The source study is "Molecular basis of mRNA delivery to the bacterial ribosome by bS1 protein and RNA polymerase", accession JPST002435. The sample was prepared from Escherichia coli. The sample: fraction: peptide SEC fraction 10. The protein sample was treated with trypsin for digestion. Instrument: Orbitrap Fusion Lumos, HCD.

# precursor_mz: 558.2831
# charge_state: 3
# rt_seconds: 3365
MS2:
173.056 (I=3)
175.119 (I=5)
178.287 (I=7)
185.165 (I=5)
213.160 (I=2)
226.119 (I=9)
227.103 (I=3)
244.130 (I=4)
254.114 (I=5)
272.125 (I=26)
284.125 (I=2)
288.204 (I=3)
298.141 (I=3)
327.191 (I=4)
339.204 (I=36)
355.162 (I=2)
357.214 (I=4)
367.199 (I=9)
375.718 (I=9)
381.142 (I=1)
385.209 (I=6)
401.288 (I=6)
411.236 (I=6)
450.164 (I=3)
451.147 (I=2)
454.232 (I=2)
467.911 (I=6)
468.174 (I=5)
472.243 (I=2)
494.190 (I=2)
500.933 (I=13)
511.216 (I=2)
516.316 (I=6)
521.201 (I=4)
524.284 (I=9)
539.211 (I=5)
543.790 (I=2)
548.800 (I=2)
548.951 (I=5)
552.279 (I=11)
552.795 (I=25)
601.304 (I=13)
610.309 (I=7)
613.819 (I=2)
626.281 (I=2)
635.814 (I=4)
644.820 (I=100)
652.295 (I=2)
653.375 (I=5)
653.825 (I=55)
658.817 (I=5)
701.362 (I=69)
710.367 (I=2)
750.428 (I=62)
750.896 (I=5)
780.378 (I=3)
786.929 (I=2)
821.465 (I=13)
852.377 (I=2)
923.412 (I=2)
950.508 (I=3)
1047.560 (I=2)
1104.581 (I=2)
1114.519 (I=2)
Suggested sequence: GDVISD[-18.0106]GPEAPHDILR
Reliability: favoured
Runners-up: GDVIS[-18.0106]DGPEAPHDILR [outside chance]
Protein match: DNA-directed RNA polymerase subunit beta' (rpoC, P0A8T8)
Location: 1207-1222
Neutral mass: 1671.827 Da
Labelled peaks (best match):
- 644.820: y12++
- 701.362: y13++
- 750.428: y6
- 272.125: b3
- 552.795: y10++
- 601.304: y11++
- 821.465: y7
- 500.933: y14+++
- 552.279: parent-H2O+++
- 367.199: b4-H2O
- 375.718: y6++
- 524.284: y9++
- 411.236: y7++
- 516.316: y4
- 385.209: b4
- 401.288: y3
- 467.911: y13+++
- 185.165: internal-VI-CO
- 653.375: y5
- 254.114: b3-H2O
- 175.119: y1
- 750.896: y14++
- 327.191: y5++
- 635.814: y12-H2O++
- 244.130: a3
- 357.214: a4
- 227.103: internal-PE
- 950.508: y8
- 298.141: internal-ISD[-18.0106]
- 288.204: y2
- 173.056: b2
- 355.162: internal-ISD[-18.0106]G
- 626.281: b7
- 923.412: b10
- 1047.560: y9
- 213.160: internal-VI
- 284.125: internal-GPE
- 852.377: b9
- 543.790: y10-H2O++
- 454.232: b5-H2O
- 472.243: b5
- 1104.581: y10
- 381.142: internal-D[-18.0106]GPE